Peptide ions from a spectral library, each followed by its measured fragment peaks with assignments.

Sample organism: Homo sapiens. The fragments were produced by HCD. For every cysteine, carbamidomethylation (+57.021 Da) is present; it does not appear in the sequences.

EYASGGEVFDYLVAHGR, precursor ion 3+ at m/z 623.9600
102.0553 / 25 a1
120.0808 / 45 Imm-F
129.1018 / 17
131.0814 / 27 int(AS-28)
133.0857 / 65
136.0753 / 75 Imm-Y
159.0762 / 24 int(AS)
172.1325 / 27
175.1186 / 19 y1
187.0712 / 22 int(GE)
201.1233 / 19
202.0836 / 19 int(SGG)
210.1326 / 23
226.1437 / 30
232.1392 / 42 y2
244.0923 / 22 int(GGE)
247.1071 / 83
265.1177 / 100 a2
275.1021 / 37 b2-18
293.1127 / 23 b2
318.1452 / 28
324.2158 / 16
331.1247 / 28 int(SGGE)
346.1388 / 22 b3-18
369.1988 / 39 y3
408.2295 / 16 y7(2+)
440.2346 / 96 y4
539.3010 / 80 y5
539.7772 / 19
588.8112 / 22 y10(2+)
652.3882 / 43 y6
681.8404 / 24 y12(2+)
710.3510 / 41 y13(2+)
753.8696 / 20 y14(2+)
754.3699 / 22 y14(2+) isotope
789.3823 / 18 y15(2+)
815.4551 / 56 y7
816.4474 / 24
930.4741 / 56 y8
1077.5441 / 74 y9
Match confidence: good, 90%

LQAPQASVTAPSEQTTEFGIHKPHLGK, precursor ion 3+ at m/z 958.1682
101.0710 / 23 Imm-Q
115.0864 / 17
129.1017 / 13 y1-18
131.1178 / 28
198.1233 / 10 int(PQ-28)
200.1021 / 10 int(QA)
225.1220 / 18 b2-17
226.1178 / 74 int(PQ)
235.1180 / 11 int(PH)
242.1492 / 100 b2
297.1548 / 58 int(QAP)
313.1855 / 41 b3
317.2172 / 14 y3
366.1758 / 14
368.1917 / 16 int(APQA)
384.1860 / 14 int(PQAS)
551.3312 / 58 y5
637.3235 / 11
661.3231 / 25
679.4214 / 13 y6
758.3806 / 17
816.4890 / 17 y7
854.1032 / 14 y24(3+)
898.5189 / 12
944.9787 / 11 y17-17(2+)
953.4937 / 61 y17(2+)
986.5748 / 12 y9
989.0190 / 26 y18(2+)
1031.5212 / 11
1039.5386 / 36 y19(2+)
1089.0698 / 11 y20(2+)
1089.5654 / 21 y20(2+) isotope
1132.5867 / 33 y21(2+)
1168.1068 / 30 y22(2+)
1169.5887 / 11
1280.6594 / 25 b13
1316.6907 / 18
1317.1716 / 12
1355.6396 / 11
1905.9663 / 12 y17
Match confidence: firm, 99%